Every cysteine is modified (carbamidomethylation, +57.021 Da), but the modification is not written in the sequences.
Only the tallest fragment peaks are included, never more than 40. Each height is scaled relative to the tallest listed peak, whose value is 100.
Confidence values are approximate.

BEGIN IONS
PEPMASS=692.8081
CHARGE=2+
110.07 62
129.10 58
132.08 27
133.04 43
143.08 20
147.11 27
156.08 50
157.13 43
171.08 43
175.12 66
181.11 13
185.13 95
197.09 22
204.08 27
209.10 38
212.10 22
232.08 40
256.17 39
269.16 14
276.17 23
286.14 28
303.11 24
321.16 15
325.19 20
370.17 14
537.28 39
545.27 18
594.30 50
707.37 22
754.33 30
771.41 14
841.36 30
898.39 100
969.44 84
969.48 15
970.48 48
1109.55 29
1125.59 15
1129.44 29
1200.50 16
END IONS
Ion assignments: {"156.08": "y1", "269.16": "y2", "537.28": "y5", "594.30": "y6", "754.33": "y7", "841.36": "y8", "898.39": "y9", "1200.50": "y12", "185.13": "b2", "256.17": "b3", "157.13": "a2", "143.08": "internal AA", "204.08": "internal AC-28", "212.10": "internal GPG", "232.08": "internal AC", "303.11": "internal AAC", "110.07": "imm. H", "133.04": "imm. C(cam)"}
Candidates:
#1 LAACAGSCGPGNLH - 99%
PTMs: only the fixed ones
Calculated monoisotopic mass: 1383.6024 Da
Precursor error: -0.5 ppm
Bond coverage: 9 of 13
Measured neutral mass: 1383.602 Da
Specificity: one end was not made by the enzyme

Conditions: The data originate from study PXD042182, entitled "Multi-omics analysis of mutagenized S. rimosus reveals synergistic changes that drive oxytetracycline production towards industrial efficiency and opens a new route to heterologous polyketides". Sample source (organism): Streptomyces rimosus subsp. rimosus. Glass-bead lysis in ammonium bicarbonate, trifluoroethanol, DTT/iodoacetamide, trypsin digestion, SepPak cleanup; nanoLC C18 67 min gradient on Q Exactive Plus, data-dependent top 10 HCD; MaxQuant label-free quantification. The sample was digested using trypsin. Fragment peaks have been charge-reduced to 1+ wherever their charge could be determined.